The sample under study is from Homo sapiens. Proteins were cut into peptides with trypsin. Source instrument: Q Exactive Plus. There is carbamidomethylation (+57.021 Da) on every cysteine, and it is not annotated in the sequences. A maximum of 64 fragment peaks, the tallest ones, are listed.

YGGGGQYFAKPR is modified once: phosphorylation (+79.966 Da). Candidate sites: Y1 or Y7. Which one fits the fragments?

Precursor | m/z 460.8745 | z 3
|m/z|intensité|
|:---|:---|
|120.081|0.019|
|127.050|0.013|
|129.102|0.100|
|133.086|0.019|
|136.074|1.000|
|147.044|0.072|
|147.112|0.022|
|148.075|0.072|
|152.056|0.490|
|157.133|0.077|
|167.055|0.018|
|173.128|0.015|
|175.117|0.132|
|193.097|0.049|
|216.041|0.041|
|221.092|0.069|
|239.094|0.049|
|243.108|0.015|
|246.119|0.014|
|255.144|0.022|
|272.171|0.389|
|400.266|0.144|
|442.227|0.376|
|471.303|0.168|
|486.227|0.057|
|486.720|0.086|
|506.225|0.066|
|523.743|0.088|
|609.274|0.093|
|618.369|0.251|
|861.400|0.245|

The site is Y7, that is, YGGGGQY(+79.97)FAKPR. Judged by y8^2 at 523.743, y11^2 at 609.274 and y6 at 861.400, the fit is to Y7 and not to Y1.

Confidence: 0.99
Marked peaks: 175.117 y1 | 272.171 y2 | 400.266 y3 | 471.303 y4 | 618.369 y5 | 861.400 y6 | 523.743 y8^2 | 609.274 y11^2 | 221.092 b2 | 255.144 y2-17 | 486.720 y7-17^2 | 193.097 a2 | 243.108 internal GGQ | 120.081 F immonium | 136.074 Y immonium | 216.041 Y(ph) immonium